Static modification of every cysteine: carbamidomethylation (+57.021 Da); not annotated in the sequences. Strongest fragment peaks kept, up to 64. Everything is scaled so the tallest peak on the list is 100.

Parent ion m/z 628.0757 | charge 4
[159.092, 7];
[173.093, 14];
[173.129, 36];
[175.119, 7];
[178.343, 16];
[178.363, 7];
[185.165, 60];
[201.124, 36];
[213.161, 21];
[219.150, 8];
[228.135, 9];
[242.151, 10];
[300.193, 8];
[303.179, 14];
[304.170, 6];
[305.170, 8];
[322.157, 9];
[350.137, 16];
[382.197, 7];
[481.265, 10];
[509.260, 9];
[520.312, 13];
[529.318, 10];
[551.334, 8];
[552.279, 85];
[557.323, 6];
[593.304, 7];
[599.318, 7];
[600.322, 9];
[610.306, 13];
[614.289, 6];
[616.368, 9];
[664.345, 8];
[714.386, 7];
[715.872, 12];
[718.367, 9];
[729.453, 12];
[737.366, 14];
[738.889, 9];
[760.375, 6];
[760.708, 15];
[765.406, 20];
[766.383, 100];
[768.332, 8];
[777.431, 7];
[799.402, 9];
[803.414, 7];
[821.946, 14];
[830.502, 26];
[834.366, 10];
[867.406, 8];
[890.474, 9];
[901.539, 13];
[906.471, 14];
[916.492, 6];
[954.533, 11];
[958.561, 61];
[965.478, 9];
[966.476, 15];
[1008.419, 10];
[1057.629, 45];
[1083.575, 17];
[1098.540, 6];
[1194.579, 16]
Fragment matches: 175.119 -> y1 | 303.179 -> y3 | 834.366 -> y8 | 552.279 -> y10^2 | 715.872 -> y13^2 | 765.406 -> y14^2 | 821.946 -> y15^2 | 890.474 -> y16^2 | 718.367 -> y20^3 | 737.366 -> y21^3 | 766.383 -> y22^3 | 799.402 -> y23^3 | 213.161 -> b2 | 300.193 -> b3 | 867.406 -> b9 | 185.165 -> a2
Interpretation: LVSGGSDNHLVLVDLRPMGMDGAR
Confidence: 90%
PTMs: none; Formula: C105H177N33O34S2; Calculated mass: 2508.2577 Da; Explained intensity: 39%; Cleavages seen: 12 of 23; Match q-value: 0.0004; Measured neutral mass: 2508.274 Da; Order not fixed by the main ion series: G5-N8, L12-D14, L15-R16, P17-D21, G22-A23

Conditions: organism=Arabidopsis thaliana. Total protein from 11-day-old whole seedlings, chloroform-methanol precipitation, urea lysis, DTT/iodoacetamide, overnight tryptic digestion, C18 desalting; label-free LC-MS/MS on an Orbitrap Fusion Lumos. Conditions of this sample: material: whole seedlings; time: 11 days old. Proteins were proteolysed with trypsin. Instrument used: Orbitrap Fusion Lumos. Fragmentation used: HCD.